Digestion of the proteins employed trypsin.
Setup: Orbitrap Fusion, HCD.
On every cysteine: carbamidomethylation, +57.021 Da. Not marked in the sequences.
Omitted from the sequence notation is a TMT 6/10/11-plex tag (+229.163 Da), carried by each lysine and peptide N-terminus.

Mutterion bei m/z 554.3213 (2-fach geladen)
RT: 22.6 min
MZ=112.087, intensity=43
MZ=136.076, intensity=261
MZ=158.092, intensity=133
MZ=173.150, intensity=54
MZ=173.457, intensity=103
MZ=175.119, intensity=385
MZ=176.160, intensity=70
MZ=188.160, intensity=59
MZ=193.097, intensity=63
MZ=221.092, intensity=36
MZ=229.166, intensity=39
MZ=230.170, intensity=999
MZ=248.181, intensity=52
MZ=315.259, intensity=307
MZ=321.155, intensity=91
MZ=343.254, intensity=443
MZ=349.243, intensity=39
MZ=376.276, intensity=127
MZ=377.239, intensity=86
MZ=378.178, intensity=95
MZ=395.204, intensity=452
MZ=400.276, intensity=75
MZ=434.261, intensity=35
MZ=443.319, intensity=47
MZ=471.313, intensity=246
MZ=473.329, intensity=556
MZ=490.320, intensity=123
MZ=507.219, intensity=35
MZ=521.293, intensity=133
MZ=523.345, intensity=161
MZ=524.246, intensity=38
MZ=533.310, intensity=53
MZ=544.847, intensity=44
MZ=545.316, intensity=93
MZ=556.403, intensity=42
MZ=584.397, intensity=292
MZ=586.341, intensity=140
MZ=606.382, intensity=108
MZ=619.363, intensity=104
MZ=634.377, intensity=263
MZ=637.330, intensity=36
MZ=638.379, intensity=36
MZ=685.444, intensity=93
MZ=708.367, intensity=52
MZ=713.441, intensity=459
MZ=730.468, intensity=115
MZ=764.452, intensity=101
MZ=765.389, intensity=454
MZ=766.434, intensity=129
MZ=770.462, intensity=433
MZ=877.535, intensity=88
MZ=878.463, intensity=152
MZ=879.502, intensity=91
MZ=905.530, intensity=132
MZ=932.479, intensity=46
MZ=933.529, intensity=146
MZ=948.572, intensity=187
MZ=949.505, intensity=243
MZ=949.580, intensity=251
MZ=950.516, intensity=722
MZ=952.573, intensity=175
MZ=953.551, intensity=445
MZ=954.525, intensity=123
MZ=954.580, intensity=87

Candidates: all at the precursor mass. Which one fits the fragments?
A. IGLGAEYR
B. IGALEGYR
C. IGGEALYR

B, that is, IGALEGYR. Matches (b and y ions) = 7 for A, 13 for B and 8 for C.

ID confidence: very strong
Matched peaks: [(230.170, "tag ion"), (713.441, "b5"), (765.389, "y7"), (395.204, "y3"), (343.254, "b1"), (770.462, "b6"), (175.119, "y1"), (315.259, "a1"), (584.397, "b4"), (136.076, "immonium Y"), (471.313, "b3"), (933.529, "b7"), (158.092, "y1-17"), (905.530, "a7"), (378.178, "y3-17"), (685.444, "a5"), (545.316, "precursor-18(2+)"), (321.155, "y2-17"), (400.276, "b2"), (193.097, "int(GY-28)"), (708.367, "y6"), (443.319, "a3"), (112.087, "immonium R-17"), (556.403, "a4"), (524.246, "y4"), (637.330, "y5"), (221.092, "int(GY)"), (507.219, "y4-17")]